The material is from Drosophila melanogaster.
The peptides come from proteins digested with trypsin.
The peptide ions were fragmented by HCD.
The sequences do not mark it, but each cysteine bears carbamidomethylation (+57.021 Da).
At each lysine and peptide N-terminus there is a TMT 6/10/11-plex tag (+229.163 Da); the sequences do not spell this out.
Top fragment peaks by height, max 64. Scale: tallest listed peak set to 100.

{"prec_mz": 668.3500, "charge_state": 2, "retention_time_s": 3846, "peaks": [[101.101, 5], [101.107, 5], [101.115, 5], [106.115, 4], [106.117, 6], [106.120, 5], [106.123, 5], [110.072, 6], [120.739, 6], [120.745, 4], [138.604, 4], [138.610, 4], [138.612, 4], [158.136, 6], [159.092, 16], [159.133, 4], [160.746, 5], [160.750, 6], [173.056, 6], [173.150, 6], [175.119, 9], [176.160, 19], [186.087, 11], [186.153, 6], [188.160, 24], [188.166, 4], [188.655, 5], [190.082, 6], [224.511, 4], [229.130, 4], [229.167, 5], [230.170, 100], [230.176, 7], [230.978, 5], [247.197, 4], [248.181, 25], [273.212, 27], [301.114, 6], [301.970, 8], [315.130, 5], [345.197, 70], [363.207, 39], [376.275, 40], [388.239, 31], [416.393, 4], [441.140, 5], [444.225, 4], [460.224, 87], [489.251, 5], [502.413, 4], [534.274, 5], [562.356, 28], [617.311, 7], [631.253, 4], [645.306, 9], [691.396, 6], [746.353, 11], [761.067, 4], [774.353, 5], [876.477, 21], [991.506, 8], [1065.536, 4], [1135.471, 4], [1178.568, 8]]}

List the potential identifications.
1) DN(+0.98)GQEWK (confident, 98%)

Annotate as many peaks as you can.
230.17: tag ion, 460.22: b2, 345.20: b1, 376.28: y1, 562.36: y2, 876.48: y5, 159.09: Imm-W, 746.35: a5, 645.31: b4, 991.51: y6, 617.31: a4, 301.11: N(+0.98)GQ internal, 691.40: y3, 489.25: a3, 315.13: GQE internal, 774.35: b5

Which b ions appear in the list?
b1, b2, b4 and b5.

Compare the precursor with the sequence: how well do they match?
Calculation gives m/z 668.3509, hence an error of -1.3 ppm.